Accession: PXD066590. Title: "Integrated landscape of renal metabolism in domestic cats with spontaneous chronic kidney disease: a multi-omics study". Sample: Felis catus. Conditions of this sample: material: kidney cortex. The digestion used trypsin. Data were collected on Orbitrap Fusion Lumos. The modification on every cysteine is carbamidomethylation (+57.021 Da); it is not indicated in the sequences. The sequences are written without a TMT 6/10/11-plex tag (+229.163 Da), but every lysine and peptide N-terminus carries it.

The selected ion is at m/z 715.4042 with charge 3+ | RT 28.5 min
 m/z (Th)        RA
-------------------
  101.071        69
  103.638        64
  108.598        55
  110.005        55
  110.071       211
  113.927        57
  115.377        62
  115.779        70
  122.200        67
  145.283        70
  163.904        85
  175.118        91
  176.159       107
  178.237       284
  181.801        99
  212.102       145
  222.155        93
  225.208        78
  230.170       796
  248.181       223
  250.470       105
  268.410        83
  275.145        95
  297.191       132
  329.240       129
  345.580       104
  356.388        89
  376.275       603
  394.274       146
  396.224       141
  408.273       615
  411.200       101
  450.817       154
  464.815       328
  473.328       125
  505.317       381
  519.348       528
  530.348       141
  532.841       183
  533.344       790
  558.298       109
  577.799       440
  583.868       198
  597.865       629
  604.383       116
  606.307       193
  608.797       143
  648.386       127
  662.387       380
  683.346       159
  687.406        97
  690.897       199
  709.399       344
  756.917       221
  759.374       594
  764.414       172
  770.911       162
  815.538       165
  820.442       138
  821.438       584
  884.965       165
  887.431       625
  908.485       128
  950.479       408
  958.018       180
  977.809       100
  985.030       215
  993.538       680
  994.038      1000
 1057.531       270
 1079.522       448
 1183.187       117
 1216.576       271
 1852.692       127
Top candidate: VKEIHEEGCVEK
Probability: 0.99
Not ruled out: none
Chemical formula: C85[13C]12H161N20[15N]3O28S
Precursor mass error: -0.4 ppm
Explained intensity: 47%
Backbone bonds with an ion: 10 of 11
Protein: CD63 antigen (CD63, Q76B49)
Species: Felis catus
Ions assigned:
m/z 376.275: y1
m/z 505.317: y2
m/z 604.383: y3
m/z 764.414: y4
m/z 821.438: y5
m/z 950.479: y6
m/z 1079.522: y7
m/z 1216.576: y8
m/z 608.797: y8(2+)
m/z 908.485: y11(2+)
m/z 329.240: b1
m/z 815.538: b3
m/z 408.273: b3(2+)
m/z 464.815: b4(2+)
m/z 533.344: b5(2+)
m/z 597.865: b6(2+)
m/z 662.387: b7(2+)
m/z 690.897: b8(2+)
m/z 770.911: b9(2+)
m/z 820.442: b10(2+)
m/z 884.965: b11(2+)
m/z 709.399: parent-H2O(3+)
m/z 110.071: imm(H)
m/z 230.170: whole tag